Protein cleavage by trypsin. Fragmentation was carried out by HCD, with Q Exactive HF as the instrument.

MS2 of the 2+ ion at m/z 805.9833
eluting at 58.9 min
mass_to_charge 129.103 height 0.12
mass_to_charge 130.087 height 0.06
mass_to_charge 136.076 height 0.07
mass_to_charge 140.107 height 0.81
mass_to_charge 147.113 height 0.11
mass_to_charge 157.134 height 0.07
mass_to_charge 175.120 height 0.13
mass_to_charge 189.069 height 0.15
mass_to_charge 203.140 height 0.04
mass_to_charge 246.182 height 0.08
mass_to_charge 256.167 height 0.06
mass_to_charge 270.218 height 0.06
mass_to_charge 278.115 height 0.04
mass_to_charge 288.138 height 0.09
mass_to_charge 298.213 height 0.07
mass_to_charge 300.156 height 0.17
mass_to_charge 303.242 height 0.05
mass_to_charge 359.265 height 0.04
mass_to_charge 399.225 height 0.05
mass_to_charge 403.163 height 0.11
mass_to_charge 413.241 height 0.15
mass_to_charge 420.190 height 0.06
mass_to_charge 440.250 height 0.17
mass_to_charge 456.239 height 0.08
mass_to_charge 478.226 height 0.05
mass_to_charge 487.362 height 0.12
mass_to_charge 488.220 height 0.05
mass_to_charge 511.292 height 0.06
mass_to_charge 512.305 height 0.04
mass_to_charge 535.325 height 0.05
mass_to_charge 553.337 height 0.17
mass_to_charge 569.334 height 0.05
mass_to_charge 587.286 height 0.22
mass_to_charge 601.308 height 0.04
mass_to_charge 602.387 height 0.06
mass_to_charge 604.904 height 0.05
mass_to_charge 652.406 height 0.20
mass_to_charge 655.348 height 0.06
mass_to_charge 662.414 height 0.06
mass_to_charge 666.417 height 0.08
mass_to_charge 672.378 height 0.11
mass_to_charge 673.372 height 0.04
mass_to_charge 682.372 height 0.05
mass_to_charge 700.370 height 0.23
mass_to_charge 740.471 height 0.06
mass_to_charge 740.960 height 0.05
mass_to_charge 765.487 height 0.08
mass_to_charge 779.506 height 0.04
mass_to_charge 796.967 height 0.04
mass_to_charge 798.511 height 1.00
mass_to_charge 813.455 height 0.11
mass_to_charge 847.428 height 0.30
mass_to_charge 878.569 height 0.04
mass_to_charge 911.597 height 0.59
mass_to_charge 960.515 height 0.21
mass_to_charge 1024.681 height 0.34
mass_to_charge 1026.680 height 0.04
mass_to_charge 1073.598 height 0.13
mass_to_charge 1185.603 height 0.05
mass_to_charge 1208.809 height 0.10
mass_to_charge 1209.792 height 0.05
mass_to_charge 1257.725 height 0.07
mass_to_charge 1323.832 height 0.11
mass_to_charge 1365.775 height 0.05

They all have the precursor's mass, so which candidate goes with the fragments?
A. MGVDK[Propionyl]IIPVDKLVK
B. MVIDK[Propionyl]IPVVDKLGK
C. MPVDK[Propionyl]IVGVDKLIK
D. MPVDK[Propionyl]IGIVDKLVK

Answer: A (MGVDK[Propionyl]IIPVDKLVK).

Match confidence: 0.90
Peak assignments: 129.103 is y1-H2O; 130.087 is y1-NH3; 147.113 is y1; 189.069 is b2; 246.182 is y2; 270.218 is int. K[Propionyl]I-CO; 288.138 is b3; 298.213 is int. K[Propionyl]I; 300.156 is int. DK[Propionyl]; 359.265 is y3; 399.225 is int. VDK[Propionyl]; 403.163 is b4; 413.241 is int. DK[Propionyl]I; 440.250 is int. PVDK; 487.362 is y4; 553.337 is int. PVDKL; 587.286 is b5; 602.387 is y5; 604.904 is y10(2+); 652.406 is int. PVDKLV; 662.414 is y11(2+); 672.378 is a6; 700.370 is b6; 740.471 is y13(2+); 796.967 is p-H2O(2+); 798.511 is y7; 813.455 is b7; 911.597 is y8; 1024.681 is y9; 1208.809 is y10; 1323.832 is y11; 1365.775 is b12